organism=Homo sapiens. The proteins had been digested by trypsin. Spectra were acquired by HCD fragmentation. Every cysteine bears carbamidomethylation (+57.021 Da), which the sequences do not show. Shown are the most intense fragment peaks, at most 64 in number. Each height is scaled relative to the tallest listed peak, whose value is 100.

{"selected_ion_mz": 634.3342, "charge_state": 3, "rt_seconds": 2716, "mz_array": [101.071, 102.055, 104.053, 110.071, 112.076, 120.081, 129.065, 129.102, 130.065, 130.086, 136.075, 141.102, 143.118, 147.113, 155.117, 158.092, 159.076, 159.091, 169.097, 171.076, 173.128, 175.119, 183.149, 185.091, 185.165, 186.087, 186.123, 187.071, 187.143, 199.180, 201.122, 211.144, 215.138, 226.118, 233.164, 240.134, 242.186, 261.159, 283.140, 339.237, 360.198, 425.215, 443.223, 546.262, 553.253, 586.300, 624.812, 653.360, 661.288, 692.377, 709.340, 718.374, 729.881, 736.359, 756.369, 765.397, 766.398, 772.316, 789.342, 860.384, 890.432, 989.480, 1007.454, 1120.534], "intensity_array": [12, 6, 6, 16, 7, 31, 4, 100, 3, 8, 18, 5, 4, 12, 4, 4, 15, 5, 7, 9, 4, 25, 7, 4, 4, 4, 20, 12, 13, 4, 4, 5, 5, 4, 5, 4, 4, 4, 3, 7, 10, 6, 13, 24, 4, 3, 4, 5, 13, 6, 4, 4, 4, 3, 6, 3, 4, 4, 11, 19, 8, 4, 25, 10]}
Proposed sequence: DAGKAPLKIFAQDGEGQR
Confidence: confident
PTMs: none
Molecular formula: C82H133N25O27
Error: +0.3 ppm
Backbone bonds with an ion: 12 of 17
Protein: Filamin-B (FLNB, O75369)
Protein positions: 674-691
Species: Homo sapiens
Precursor neutral mass: 1899.981 Da
Stretches of unproven order: D1-A2, G3-K4, P6-L7, G14-E15, G16-Q17
Ions assigned: 175.12 y1+ | 360.20 y3+ | 546.26 y5+ | 661.29 y6+ | 789.34 y7+ | 860.38 y8+ | 1007.45 y9+ | 1120.53 y10+ | 624.81 y11++ | 729.88 y13++ | 765.40 y14++ | 187.07 b2+ | 443.22 b5+ | 653.36 b7+ | 158.09 y1-NH3+ | 772.32 y7-NH3+ | 425.22 b5-H2O+ | 159.08 a2+ | 339.24 internal PLK | 101.07 imm Q | 102.06 imm E | 120.08 imm F